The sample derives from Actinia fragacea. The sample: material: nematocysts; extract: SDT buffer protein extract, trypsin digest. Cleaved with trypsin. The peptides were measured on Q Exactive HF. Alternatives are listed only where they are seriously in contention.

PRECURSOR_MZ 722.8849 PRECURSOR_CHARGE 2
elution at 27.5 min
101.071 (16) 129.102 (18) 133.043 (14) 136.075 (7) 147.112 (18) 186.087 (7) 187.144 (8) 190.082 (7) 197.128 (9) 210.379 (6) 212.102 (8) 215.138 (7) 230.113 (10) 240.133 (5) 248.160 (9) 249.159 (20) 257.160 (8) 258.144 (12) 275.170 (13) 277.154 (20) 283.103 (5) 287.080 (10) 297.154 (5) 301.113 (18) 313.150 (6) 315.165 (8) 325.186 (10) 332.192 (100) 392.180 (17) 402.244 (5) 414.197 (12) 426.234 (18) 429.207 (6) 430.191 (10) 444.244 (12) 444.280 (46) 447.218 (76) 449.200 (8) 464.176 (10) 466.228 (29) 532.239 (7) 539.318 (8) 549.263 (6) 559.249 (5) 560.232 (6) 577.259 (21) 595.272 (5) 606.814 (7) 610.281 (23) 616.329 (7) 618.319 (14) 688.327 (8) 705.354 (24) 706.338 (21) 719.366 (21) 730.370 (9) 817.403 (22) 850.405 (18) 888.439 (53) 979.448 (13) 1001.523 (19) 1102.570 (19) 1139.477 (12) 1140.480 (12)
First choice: LTQTIASNGN[+0.9840]PVTK, 85%; alternatively LTQTIASN[+0.9840]GNPVTK, 10%
Error: -1.2 ppm
Matched intensity: 32%
Backbone bonds with an ion: 10 of 13
Protein: calcium/calmodulin-dependent protein kinase (LOC116289403, A0A6P8HHX5)
Position in protein: 462-475
Neutral mass: 1443.755 Da
Interpreted peaks (top candidate):
m/z 888.439: y9
m/z 444.280: y4
m/z 817.403: y8
m/z 1102.570: y11
m/z 1001.523: y10
m/z 129.102: y1-H2O
m/z 147.112: y1
m/z 426.234: b4-H2O
m/z 101.071: imm. Q
m/z 444.244: b4
m/z 325.186: b3-H2O
m/z 197.128: b2-H2O
m/z 248.160: y2
m/z 730.370: y7
m/z 187.144: a2
m/z 539.318: b5-H2O
m/z 606.814: y12-H2O²⁺
m/z 616.329: y6
m/z 215.138: b2